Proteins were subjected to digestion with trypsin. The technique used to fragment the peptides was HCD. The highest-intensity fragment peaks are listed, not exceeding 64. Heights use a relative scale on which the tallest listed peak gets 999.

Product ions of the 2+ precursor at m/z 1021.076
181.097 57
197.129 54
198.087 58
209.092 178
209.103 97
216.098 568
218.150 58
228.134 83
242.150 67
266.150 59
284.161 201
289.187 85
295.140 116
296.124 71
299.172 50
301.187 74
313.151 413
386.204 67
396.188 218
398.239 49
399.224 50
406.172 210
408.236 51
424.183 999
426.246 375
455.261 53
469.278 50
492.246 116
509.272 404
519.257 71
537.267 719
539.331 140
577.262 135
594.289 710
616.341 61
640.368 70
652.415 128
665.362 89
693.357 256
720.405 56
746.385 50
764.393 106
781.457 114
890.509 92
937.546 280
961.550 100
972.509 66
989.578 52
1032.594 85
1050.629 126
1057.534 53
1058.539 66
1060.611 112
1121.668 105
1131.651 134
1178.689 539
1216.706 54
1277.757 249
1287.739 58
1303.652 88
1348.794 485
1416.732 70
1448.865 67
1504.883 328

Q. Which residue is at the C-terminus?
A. Lysine, written K.

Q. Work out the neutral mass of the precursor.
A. Taking the proton mass 1.00728 off the m/z and then multiplying by 2 gives 2040.137 Da.

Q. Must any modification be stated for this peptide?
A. Yes. Reportable: cyclisation to pyroglutamate on the N-terminus.

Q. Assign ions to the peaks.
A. 181.10 is a2 | 198.09 is SQ-H2O internal | 209.09 is b2 | 209.10 is HA internal | 216.10 is SQ internal | 218.15 is y2 | 228.13 is GVA internal | 289.19 is y3 | 295.14 is PSQ-H2O internal | 296.12 is b3 | 299.17 is QIG internal | 313.15 is PSQ internal | 386.20 is SQIG internal | 396.19 is a4 | 398.24 is QIGV internal | 399.22 is IGVE internal | 406.17 is b4-H2O | 408.24 is y4-H2O | 424.18 is b4 | 426.25 is y4 | 509.27 is a5 | 519.26 is b5-H2O | 537.27 is b5 | 539.33 is y5 | 577.26 is b6-NH3 | 594.29 is b6 | 652.42 is y6 | 665.36 is a7 | 693.36 is b7 | 746.39 is b8-H2O | 764.39 is b8 | 781.46 is y7 | 937.55 is y9 | 1050.63 is y10 | 1121.67 is y11 | 1178.69 is y12 | 1277.76 is y13 | 1348.79 is y14 | 1504.88 is y16

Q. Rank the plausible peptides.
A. (pyro)-QPSQIGVAVGAIGVELLHAAK
Match confidence: 99%
Probably mixed in: GIAQVGM(ox)EAAIPVSFGVLTTENLEQAIER/3 at m/z 1020.53, with 242.15 is b3 | 469.28 is b5 | 616.34 is y5 | 972.51 is y8 | 1057.53 is b11 | 1303.65 is y11 | 1416.73 is y12